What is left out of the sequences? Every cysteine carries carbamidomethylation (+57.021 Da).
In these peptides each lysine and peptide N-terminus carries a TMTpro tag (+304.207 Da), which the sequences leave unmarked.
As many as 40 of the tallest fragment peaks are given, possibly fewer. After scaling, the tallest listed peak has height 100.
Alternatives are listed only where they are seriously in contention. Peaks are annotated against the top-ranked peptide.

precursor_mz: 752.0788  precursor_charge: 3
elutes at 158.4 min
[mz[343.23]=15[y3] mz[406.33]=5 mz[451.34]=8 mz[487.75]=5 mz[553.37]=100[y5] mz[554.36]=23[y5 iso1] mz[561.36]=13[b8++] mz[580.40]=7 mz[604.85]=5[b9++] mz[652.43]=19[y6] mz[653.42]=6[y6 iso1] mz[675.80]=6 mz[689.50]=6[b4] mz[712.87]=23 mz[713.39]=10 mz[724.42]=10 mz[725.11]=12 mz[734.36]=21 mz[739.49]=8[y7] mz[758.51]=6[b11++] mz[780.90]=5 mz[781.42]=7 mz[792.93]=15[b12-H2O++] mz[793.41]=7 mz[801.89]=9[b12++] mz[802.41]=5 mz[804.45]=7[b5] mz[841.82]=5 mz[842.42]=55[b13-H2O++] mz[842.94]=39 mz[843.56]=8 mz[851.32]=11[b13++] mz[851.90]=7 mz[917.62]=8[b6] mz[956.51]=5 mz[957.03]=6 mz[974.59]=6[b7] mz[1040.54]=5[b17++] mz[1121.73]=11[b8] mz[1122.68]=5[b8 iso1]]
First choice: GITLDLGFSCFSVPLPAR (prob. 99%)
Molecular formula: C97[13C]7H165N23[15N]2O28S; Precursor error: -0.3 ppm; Explained intensity: 62%; Cleavages seen: 11 of 17; From protein: Selenocysteine-specific elongation factor (EEFSEC, P57772); Organism: Homo sapiens; Measured neutral mass: 2253.215 Da

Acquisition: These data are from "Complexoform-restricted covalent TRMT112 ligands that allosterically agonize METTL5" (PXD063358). Sample species: Homo sapiens. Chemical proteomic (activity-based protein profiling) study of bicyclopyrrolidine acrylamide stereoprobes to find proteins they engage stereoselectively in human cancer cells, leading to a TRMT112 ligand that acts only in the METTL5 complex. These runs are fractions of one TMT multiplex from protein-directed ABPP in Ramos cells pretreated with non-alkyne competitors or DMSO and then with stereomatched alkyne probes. Sample details: strain: Ramos; material: cells; extract: streptavidin enrichment of probe-labelled proteins (protein-directed ABPP); method: TMT multiplex, MS3, Orbitrap; multiplexed conditions: DMSO or competitors FWG-1A, FWG-1B, FWG-2A, FWG-2B (50 µM, 3 h) followed by alkyne probes FWG-3A, FWG-3B, FWG-4A, FWG-4B (10 µM, 1 h); fraction: 01. Cleavage enzyme: trypsin. Ion dissociation was performed by CID. Fragment tolerance: 0.5 m/z.